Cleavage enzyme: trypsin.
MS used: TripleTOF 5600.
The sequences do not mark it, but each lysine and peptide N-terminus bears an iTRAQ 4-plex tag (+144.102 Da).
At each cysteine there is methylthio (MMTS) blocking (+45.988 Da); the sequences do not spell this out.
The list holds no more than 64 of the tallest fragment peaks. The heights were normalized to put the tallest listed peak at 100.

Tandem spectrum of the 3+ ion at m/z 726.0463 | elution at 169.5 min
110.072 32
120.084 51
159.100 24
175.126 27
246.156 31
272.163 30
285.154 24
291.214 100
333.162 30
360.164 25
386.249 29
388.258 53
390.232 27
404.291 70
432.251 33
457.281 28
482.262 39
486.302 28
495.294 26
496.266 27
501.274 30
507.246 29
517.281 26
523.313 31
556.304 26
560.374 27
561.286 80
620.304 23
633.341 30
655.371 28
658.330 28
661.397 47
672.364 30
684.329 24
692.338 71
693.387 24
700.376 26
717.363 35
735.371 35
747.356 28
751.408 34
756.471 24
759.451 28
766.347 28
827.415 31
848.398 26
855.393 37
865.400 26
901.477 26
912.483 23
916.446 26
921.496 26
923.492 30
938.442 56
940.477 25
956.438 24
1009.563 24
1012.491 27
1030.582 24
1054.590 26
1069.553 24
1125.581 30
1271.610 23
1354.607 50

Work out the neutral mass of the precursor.
It comes to 2175.117 Da, via (m/z − 1.00728) × 3.

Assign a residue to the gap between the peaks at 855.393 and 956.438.
The match is threonine (T): gap 101.045, residue mass 101.048.

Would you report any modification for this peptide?
The answer is no.

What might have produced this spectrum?
TSVEMYTIWEMTGVLK
Match probability: 99%

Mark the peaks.
b1 246.156, y1 291.214, y2 404.291, b3 432.251, y4 560.374, b4 561.286, b5 692.338, b6 855.393, y7 921.496, b7-H2O 938.442, b7 956.438, b8 1069.553